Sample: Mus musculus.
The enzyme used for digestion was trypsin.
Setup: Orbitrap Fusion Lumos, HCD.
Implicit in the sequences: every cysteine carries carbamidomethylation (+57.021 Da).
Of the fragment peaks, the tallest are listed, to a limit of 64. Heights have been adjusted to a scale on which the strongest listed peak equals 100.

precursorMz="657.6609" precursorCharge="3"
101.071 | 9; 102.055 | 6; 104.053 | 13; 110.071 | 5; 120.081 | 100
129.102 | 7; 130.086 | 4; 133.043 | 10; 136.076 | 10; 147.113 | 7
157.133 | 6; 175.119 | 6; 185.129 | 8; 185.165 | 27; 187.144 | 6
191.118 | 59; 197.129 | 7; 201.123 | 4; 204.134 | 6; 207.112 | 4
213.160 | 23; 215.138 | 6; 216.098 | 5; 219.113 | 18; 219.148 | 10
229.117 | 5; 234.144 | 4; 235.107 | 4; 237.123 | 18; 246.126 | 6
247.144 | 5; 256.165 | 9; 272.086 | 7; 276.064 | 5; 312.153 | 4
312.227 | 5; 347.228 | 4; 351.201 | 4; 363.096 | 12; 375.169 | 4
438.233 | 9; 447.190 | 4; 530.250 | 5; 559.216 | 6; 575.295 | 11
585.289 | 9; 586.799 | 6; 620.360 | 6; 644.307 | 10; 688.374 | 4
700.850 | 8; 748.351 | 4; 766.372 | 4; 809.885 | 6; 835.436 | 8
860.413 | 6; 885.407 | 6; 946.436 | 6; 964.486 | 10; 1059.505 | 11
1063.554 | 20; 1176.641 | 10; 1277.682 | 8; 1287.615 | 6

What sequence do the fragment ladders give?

Precursor m/z 657.6609 at 3+ works out to 1969.961 Da neutral mass.

y-ion ladder, read starting at the C-terminus, from H2O plus a proton (19.018):
y1 147.113: +128.095 = K
y2 204.134: +57.021 = G
y3 351.201: +147.067 = F
y4 438.233: +87.032 = S
y5 575.295: +137.062 = H
y6 688.374: +113.079 = L/I
y7 835.436: +147.062 = F
y8 964.486: +129.050 = E
y9 1063.554: +99.068 = V
y10 1176.641: +113.087 = L/I
y11 1277.682: +101.041 = T
From the final y ion to the full peptide (MH+): 693.29 = a gap, left open

From these steps alone: [gap 693.29]TLVEFLHSFGK. I and L are not distinguished.

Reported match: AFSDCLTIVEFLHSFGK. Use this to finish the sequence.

- AFSDC(cam)L: calculated 693.279, observed 693.29
The whole peptide comes to 1969.961 Da, against 1969.961 measured.

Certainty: firm
Identified fragments: [(102.055, "imm(E)"), (110.071, "imm(H)"), (120.081, "imm(F)"), (129.102, "y1-H2O+"), (130.086, "y1-NH3+"), (133.043, "imm(C(cam))"), (147.113, "y1+"), (185.165, "int IV-CO"), (187.144, "int LT-CO"), (191.118, "a2+"), (197.129, "int LT-H2O"), (201.123, "int VE-CO"), (204.134, "y2+"), (207.112, "int FS-CO"), (213.160, "int IV"), (215.138, "int LT"), (219.113, "b2+"), (229.117, "int VE"), (235.107, "int FS"), (276.064, "int DC"), (351.201, "y3+"), (363.096, "int SDC"), (375.169, "int CLT"), (438.233, "y4+"), (575.295, "y5+"), (688.374, "y6+"), (835.436, "y7+"), (964.486, "y8+"), (1063.554, "y9+"), (1176.641, "y10+"), (1277.682, "y11+")]